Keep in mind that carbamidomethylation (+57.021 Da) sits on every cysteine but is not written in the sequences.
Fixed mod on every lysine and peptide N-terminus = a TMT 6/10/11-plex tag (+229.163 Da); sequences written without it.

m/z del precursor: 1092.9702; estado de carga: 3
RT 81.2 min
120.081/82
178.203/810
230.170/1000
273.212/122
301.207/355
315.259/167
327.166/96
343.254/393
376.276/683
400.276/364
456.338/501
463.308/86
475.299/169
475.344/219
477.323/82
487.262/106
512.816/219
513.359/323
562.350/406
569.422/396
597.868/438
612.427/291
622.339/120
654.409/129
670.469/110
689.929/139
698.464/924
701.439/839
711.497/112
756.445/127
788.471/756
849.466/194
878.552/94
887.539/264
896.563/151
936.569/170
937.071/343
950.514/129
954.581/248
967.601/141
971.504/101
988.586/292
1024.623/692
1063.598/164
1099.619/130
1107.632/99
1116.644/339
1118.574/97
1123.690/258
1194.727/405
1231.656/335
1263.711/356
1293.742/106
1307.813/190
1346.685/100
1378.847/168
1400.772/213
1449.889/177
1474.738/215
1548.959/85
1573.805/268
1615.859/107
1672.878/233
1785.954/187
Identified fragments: 376.28 y1; 475.34 y2; 701.44 y4; 788.47 y5; 887.54 y6; 988.59 y7; 1116.64 y8; 1263.71 y9; 1400.77 y10; 1615.86 y12; 343.25 b1; 456.34 b2; 569.42 b3; 698.46 b4; 896.56 b6; 967.60 b7; 1024.62 b8; 1123.69 b9; 1194.73 b10; 1307.81 b11; 1378.85 b12; 1449.89 b13; 1548.96 b14; 1099.62 y8-NH3; 878.55 b6-H2O; 315.26 a1; 670.47 a4; 327.17 int(PTAG); 120.08 imm. F; 230.17 tag ion
Sequence: LLIEPTAGVALAAVLSQHFQTVSPEVK, probability 99%
Modified residues: only the fixed ones
Elemental formula: C145[13C]8H252N34[15N]2O42
Error: -0.3 ppm
Explained intensity: 58%
Bonds covered: 23 of 26
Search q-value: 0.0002
Protein match: Serine racemase (Srr, Q9QZX7)
Protein positions: 280-306
Protein's organism: Mus musculus
Observed mass: 3275.889 Da
Stretches of unproven order: P5-T6, S16-Q17, P24-E25
Probably mixed in: AVIVVQDIFGWQLPNTR/2 at m/z 1093.12, with 400.28 b2; 487.26 y4; 513.36 b3; 612.43 b4; 711.50 b5; 954.58 b7; 971.50 y8; 1118.57 y9; 1231.66 y10; 1346.69 y11; 1474.74 y12; 1573.81 y13; 1672.88 y14; 1785.95 y15

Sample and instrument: Biological source: Mus musculus. Conditions of this sample: run type: fraction series; material: liver; genotype: Hlcs floxed; time: 24 h fasted; tmt mix: eGFP-injected control and iCre-injected Hlcs liver knockout; fraction: 24. Proteolysis was carried out with trypsin. Spectra were acquired by HCD fragmentation; the instrument was Orbitrap Fusion Lumos.